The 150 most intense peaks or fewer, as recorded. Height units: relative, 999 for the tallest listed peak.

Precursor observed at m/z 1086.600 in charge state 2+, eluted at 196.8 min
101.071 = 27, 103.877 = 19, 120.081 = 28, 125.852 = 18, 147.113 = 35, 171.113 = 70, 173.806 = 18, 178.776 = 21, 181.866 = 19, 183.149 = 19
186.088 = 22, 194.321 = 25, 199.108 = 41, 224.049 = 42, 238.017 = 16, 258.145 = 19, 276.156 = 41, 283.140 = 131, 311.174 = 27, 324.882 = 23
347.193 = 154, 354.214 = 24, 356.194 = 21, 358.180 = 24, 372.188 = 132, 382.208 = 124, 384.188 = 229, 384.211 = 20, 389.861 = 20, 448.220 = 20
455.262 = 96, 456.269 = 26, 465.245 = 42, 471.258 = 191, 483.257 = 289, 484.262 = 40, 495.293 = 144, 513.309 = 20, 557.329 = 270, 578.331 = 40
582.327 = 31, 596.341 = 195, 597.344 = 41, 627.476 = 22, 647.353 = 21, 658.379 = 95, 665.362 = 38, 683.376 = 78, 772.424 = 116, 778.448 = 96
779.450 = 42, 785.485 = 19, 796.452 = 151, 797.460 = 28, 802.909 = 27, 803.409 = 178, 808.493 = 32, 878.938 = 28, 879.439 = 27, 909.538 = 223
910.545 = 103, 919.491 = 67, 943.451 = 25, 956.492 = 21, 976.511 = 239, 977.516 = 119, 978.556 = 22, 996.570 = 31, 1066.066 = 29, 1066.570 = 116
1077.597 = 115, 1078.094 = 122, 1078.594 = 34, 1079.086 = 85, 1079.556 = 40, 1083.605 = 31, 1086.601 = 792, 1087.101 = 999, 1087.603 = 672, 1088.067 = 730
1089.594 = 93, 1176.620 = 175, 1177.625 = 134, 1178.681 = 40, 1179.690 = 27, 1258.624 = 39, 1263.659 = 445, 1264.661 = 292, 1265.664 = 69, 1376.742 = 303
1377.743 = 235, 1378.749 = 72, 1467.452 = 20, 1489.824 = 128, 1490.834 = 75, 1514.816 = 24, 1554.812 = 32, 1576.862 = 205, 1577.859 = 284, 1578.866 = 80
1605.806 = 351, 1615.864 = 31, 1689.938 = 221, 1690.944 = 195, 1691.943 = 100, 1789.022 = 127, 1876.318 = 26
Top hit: TPGQVLSLISSLGFNTPIAEK
Conf.: 99%
Share of listed intensity explained: 81%
Backbone bonds with an ion: 17 of 20
Observed mass: 2171.185 Da
Order not shown by the fragments: T1-P2, G3-Q4, P17-I18
Interpreted peaks: precursor^2 M+1 1087.10, precursor^2 1086.60, precursor^2 M+2 1087.60, y12 1263.66, y13 1376.74, y12 M+1 1264.66, b5 483.26, y15 M+1 1577.86, y5 557.33, y9 976.51, y13 M+1 1377.74, b4 384.19, b9 909.54, y16 1689.94, y15 1576.86, y16 M+1 1690.94, b6 596.34, y11 1176.62, y3 347.19, b8 796.45, int PGQVL 495.29, y11 M+1 1177.63, int PGQ 283.14, y14 1489.82, y17 1789.02, int PGQV 382.21, precursor-H2O^2 M+1 1078.09, y9 M+1 977.52, y7 772.42, b11-NH3 1066.57, precursor-H2O^2 1077.60, b9 M+1 910.55, y16 M+2 1691.94, a5 455.26, b8-H2O 778.45, y6 658.38, y10 1089.59, precursor-H2O^2 M+3 1079.09, y15 M+2 1578.87, b7 683.38, y14 M+1 1490.83, y13 M+2 1378.75, a2 171.11, y12 M+2 1265.66, y8 919.49, b8-H2O M+1 779.45, b5-H2O 465.25, b2 199.11, y2 276.16, b6 M+1 597.34, b5 M+1 484.26, b6-H2O 578.33, b12-H2O 1178.68, b7-H2O 665.36, y1 147.11, precursor-H2O^2 M+2 1078.59, b11 1083.61, int PGQVLS 582.33, b16 1615.86, b10 996.57, b8 M+1 797.46, F immonium 120.08, Q immonium 101.07, b12-H2O M+1 1179.69, a5 M+1 456.27, b15 1514.82, int GQ 186.09, b10-H2O 978.56, a4 356.19, y2-H2O 258.15

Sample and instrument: Source organism: Homo sapiens. Recorded for this sample: material: cells; strain: 143B.TK- and its rho0 derivative (mixed); method: SILAC labelling, Q Exactive; silac mix: rho0 cells versus parental 143B.TK- cells. The protease used was trypsin. Which fragmentation method? HCD.